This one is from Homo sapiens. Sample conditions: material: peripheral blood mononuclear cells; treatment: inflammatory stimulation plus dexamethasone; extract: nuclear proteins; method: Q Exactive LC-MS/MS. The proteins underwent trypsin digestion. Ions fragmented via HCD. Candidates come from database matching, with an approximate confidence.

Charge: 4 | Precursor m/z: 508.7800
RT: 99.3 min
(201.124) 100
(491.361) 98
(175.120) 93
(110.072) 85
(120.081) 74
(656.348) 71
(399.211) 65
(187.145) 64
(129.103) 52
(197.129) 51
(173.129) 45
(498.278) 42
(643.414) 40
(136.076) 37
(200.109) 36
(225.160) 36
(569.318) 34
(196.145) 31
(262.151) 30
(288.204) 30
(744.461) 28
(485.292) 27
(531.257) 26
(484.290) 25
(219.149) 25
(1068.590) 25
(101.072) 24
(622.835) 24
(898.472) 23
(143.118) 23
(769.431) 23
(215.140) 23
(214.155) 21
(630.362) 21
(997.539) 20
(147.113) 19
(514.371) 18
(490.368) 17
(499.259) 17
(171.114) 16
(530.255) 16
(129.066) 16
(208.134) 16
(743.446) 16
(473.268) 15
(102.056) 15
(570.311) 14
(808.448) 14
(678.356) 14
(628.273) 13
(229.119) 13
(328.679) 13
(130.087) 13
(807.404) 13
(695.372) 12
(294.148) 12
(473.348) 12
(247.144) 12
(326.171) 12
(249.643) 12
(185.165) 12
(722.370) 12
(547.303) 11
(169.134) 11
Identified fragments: 175.120 [y1], 262.151 [y2], 399.211 [y3], 200.109 [y3(2+)], 498.278 [y4], 249.643 [y4(2+)], 569.318 [y5], 656.348 [y6], 328.679 [y6(2+)], 769.431 [y7], 898.472 [y8], 997.539 [y9], 1068.590 [y10], 326.171 [b3-17], 695.372 [b6-18], 622.835 [b11-18(2+)], 101.072 [a1], 214.155 [a2], 102.056 [imm(E)], 110.072 [imm(H)]
Candidates, best first:
- QLTLEQLHAVEISAVHSR selected as M+1, 90%
PTMs: none; Calculated monoisotopic mass: 2030.0909 Da; Protein: Tudor-interacting repair regulator protein (NUDT16L1, Q9BRJ7); Taxon: Homo sapiens